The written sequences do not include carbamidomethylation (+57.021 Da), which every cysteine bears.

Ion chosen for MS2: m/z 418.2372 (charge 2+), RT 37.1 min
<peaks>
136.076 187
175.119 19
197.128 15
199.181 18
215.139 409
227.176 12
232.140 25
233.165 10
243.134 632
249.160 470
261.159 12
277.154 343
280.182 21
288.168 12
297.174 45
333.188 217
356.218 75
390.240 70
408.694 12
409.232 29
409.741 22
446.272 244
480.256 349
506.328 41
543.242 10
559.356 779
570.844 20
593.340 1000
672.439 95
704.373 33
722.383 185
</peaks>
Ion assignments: {"175.12": "y1", "232.14": "y2", "333.19": "y3", "480.26": "y4", "593.34": "y5", "297.17": "y5++", "722.38": "y6", "243.13": "b2", "356.22": "b3", "288.17": "y5-H2O++", "704.37": "y6-H2O", "215.14": "a2", "409.23": "precursor-H2O++", "233.17": "internal LF-CO", "261.16": "internal LF"}
Match: LELFTGR, secure
Modifications: none
Molecular formula: C38H62N10O11
Calculated monoisotopic mass: 834.4600 Da
Intensity explained: 56%
Precursor neutral mass: 834.460 Da
Order taken from the database: none

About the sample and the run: Sample conditions: run type: standard. Precursors were fragmented using HCD. Source: synthetic peptides.